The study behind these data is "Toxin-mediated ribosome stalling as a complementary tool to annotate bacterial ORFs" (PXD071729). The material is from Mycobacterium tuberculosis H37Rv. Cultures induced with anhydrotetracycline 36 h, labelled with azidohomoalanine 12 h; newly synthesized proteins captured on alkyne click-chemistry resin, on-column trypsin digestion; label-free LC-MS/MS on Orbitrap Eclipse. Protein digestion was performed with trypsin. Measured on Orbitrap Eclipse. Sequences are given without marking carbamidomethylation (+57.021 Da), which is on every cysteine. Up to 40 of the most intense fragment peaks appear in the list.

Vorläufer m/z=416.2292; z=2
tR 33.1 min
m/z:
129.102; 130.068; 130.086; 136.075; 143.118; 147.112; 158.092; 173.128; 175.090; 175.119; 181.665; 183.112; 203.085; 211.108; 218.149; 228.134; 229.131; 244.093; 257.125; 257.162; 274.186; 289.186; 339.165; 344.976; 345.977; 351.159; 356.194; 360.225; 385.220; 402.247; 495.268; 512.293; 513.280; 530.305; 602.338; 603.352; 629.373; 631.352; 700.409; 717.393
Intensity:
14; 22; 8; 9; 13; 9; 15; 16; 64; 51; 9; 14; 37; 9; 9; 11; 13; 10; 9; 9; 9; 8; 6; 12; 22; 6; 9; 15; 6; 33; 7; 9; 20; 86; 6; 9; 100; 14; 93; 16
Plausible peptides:
1. MAVQQVR: 99%
Elemental formula: C34H62N12O10S
Protein match: Isocitrate lyase (icl, P9WKK7)
Position in protein: 76-82
Termini: one end was not made by the enzyme
Stretches of unproven order: none
Peak labels: 158.092 = y1-NH3, 175.090 = a2, 175.119 = y1, 203.085 = b2, 228.134 = internal VQ, 229.131 = internal QQ-CO, 257.125 = internal QQ, 257.162 = y2-NH3, 274.186 = y2, 356.194 = internal VQQ, 385.220 = y3-NH3, 402.247 = y3, 512.293 = y4-H2O, 513.280 = y4-NH3, 530.305 = y4, 629.373 = y5, 700.409 = y6